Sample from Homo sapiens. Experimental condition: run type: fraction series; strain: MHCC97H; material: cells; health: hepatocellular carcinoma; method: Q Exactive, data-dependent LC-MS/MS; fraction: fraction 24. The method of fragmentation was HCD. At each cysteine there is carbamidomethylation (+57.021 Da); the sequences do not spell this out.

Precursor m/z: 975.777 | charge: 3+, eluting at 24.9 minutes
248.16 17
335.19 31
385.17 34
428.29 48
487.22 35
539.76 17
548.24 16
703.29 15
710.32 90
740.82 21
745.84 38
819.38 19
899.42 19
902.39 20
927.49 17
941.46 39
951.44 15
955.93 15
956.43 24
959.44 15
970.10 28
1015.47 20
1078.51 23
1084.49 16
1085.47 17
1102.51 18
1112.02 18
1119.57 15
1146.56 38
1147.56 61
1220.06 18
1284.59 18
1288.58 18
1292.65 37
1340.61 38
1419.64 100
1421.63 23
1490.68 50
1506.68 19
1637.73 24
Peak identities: y2 +TK at 248.16, y3 +S at 335.19, y9 at 941.46, y10 +H at 1078.51, y10^2 at 539.76, y13 +PED at 1419.64, y13^2 at 710.32, y14 +A at 1490.68, y14^2 at 745.84, y15 +F at 1637.73, y15^2 at 819.38, y17^2 +SW at 955.93, y20^2 +AQI at 1112.02, y22^2 +SE at 1220.06, y23^2 +E at 1284.59, y24^3 +K at 899.42, b4 at 487.22, b6 +SE at 703.29, b8 +AQ at 902.39, b9 +I at 1015.47, b10 +S at 1102.51, b11 +W at 1288.58, b13 +FA at 1506.68, b10-H2O at 1084.49, b10-NH3 at 1085.47, precursor-NH3^3 at 970.10, y17^2+i at 956.43
Possible identities:
1) NDKESEAQISWFAPEDHGYGTEVSTK: 0.99
Calculated mass: 2924.3101 Da; Measured neutral mass: 2924.309 Da; Order not fixed by the main ion series: N1-D2, S5-E6, A7-Q8, P14-D16, G18-V23, T25-K26